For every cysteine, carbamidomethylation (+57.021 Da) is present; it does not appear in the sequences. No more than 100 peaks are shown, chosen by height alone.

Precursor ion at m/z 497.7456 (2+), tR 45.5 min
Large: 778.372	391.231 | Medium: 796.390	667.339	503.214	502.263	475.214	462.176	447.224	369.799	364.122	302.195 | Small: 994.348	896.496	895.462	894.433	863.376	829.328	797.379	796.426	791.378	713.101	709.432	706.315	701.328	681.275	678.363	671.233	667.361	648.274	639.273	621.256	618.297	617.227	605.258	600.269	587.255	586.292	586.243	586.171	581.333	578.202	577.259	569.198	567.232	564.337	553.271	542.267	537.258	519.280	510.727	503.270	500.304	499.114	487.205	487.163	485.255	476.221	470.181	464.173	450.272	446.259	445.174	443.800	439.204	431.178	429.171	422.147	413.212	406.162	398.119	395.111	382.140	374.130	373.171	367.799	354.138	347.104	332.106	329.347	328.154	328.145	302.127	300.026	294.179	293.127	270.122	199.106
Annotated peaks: 199.106 = b2, 294.179 = y2, 328.154 = b3, 391.231 = y3, 447.224 = y7(2+), 475.214 = b4, 502.263 = y4-18, 503.214 = int. PEFE, 503.270 = y4-18 iso1, 586.243 = b5-18, 667.339 = y5, 778.372 = y6-18, 796.390 = y6
Best candidate: TPEFEPFK
P(correct): 99%
Alternatives: none
Calculated monoisotopic mass: 993.4807 Da
Error: -4.1 ppm
Explained intensity: 40%
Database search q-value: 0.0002

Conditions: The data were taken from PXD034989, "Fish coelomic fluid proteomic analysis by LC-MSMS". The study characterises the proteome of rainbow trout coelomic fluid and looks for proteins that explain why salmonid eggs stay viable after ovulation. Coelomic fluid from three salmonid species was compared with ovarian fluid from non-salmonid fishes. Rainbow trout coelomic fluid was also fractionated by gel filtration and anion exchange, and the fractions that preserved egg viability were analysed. Proteolysis was carried out with trypsin. The mass spectrometer used for acquisition was timsTOF Pro.